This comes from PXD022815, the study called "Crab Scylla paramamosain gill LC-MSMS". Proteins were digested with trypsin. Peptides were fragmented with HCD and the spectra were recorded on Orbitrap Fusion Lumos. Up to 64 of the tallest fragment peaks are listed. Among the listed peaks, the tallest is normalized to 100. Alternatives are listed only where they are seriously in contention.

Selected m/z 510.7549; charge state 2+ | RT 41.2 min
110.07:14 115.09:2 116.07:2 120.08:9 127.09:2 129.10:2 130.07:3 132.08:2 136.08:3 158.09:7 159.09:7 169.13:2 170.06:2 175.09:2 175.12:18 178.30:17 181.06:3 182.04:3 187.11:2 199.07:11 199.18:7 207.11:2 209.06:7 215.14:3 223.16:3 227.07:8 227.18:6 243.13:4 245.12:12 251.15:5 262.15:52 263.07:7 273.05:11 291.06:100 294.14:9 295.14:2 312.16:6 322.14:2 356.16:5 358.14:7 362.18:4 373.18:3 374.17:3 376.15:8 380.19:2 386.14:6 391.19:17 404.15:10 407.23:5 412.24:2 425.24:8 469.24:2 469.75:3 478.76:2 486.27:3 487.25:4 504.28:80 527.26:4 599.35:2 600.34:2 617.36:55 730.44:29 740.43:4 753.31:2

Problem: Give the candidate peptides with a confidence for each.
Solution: [Formyl]-DM[Oxidation]LILESR
Conf.: 90%

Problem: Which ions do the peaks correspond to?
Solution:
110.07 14 ?
115.09 2 ?
116.07 2 ?
120.08 9 ?
127.09 2 ?
129.10 2 ?
130.07 3 ?
132.08 2 ?
136.08 3 ?
158.09 7 y1-NH3
159.09 7 ?
169.13 2 ?
170.06 2 ?
175.09 2 ?
175.12 18 y1
178.30 17 ?
181.06 3 ?
182.04 3 ?
187.11 2 ?
199.07 11 ?
199.18 7 internal LI-CO
207.11 2 ?
209.06 7 ?
215.14 3 internal LE-CO
223.16 3 ?
227.07 8 b2-CH4SO
227.18 6 internal LI
243.13 4 internal LE
245.12 12 y2-NH3
251.15 5 ?
262.15 52 y2
263.07 7 a2
273.05 11 b2-H2O
291.06 100 b2
294.14 9 ?
295.14 2 ?
312.16 6 ?
322.14 2 ?
356.16 5 ?
358.14 7 ?
362.18 4 ?
373.18 3 y3-H2O
374.17 3 y3-NH3
376.15 8 a3
380.19 2 ?
386.14 6 b3-H2O
391.19 17 y3
404.15 10 b3
407.23 5 ?
412.24 2 ?
425.24 8 ?
469.24 2 ?
469.75 3 ?
478.76 2 parent-CH4SO++
486.27 3 y4-H2O
487.25 4 y4-NH3
504.28 80 y4
527.26 4 ?
599.35 2 y5-H2O
600.34 2 y5-NH3
617.36 55 y5
730.44 29 y6
740.43 4 ?
753.31 2 ?

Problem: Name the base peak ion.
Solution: The peak at m/z 291.06 is assigned to b2, which represents the first 2 residues (DM), charge 1+.

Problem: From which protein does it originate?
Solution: Tyrosinase copper-binding domain-containing protein (O3P69_015331, A0AAW0T4M2), residues 341 to 348 (not unique: other genes encoding it, 6).

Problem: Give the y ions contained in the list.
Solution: y1, y2, y3, y4, y5 and y6.